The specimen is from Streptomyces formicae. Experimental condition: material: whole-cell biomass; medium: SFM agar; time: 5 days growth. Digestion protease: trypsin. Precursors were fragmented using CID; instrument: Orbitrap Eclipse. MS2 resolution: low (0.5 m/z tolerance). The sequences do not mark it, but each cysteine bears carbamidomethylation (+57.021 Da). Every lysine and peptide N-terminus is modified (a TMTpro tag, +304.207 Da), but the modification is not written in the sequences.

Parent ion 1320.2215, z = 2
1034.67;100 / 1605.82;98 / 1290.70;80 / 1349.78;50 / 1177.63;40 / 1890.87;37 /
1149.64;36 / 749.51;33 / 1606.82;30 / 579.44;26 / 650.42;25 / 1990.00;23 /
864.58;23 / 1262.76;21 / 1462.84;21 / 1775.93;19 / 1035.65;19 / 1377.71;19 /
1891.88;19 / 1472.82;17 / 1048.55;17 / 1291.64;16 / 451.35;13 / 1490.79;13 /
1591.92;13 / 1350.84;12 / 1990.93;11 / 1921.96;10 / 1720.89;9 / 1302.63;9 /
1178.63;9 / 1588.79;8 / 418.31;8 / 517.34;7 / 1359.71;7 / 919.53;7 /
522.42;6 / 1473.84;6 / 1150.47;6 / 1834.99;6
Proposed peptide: LVNSSNEEISLDGLDVAGAK
Conf.: 99%
Theoretical neutral mass: 2638.4311 Da; Precursor error: -1.0 ppm; Share of listed intensity explained: 98%; Bond coverage: 17 of 19; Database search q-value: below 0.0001; Protein match: Leucine--tRNA ligase (leuS, A0A291Q861); Order not fixed by the main ion series: N3-S4, G13-L14
Peaks accounted for: 1034.67 (y8); 1605.82 (b12); 1290.70 (b9); 1349.78 (y11); 1177.63 (b8); 1890.87 (b15); 1149.64 (y9); 749.51 (y5); 1606.82 (b12+i); 579.44 (y3); 650.42 (y4); 1990.00 (b16); 864.58 (y6); 1262.76 (y10); 1462.84 (y12); 1775.93 (b14); 1035.65 (y8+i); 1377.71 (b10); 1891.88 (b15+i); 1472.82 (b11-H2O); 1048.55 (b7); 1291.64 (b9+i); 451.35 (y1); 1490.79 (b11); 1591.92 (y13); 1350.84 (y11+i); 1990.93 (b16+i); 1921.96 (y16); 1720.89 (y14); 1178.63 (b8+i); 1588.79 (b12-NH3); 418.31 (b1); 517.34 (b2); 1359.71 (b10-H2O); 919.53 (b6); 522.42 (y2); 1150.47 (y9+i); 1834.99 (y15)